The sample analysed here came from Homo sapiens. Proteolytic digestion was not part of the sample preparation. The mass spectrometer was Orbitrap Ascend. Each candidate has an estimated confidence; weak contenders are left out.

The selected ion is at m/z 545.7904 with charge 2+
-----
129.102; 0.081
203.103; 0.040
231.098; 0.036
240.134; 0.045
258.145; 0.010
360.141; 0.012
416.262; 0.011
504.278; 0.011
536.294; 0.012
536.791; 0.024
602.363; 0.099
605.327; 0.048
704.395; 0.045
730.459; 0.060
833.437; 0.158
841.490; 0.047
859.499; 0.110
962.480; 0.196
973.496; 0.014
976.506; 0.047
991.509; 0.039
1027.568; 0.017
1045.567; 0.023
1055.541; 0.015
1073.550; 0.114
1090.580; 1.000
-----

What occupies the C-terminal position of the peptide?
Valine (V)

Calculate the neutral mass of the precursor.
From (m/z − 1.00728) × 2 we get 1089.566 Da.

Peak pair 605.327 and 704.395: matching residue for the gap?
With a residue mass of 99.068, valine (V) matches the gap of 99.068.

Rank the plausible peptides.
KEEVTTREV
How sure: 99%
Other contenders: none close

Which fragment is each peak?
{"240.134": "b_2-H2O", "258.145": "b_2", "504.278": "y_4", "536.791": "precursor-H2O++", "605.327": "y_5", "704.395": "y_6", "833.437": "y_7", "962.480": "y_8", "973.496": "b_8", "1090.580": "precursor"}
Probably mixed in: TEEKSVRQI, 2+, precursor 545.30. Ions: b_2 231.098, b_3 360.141, y_3 416.262, y_5 602.363, y_6 730.459, y_7 859.499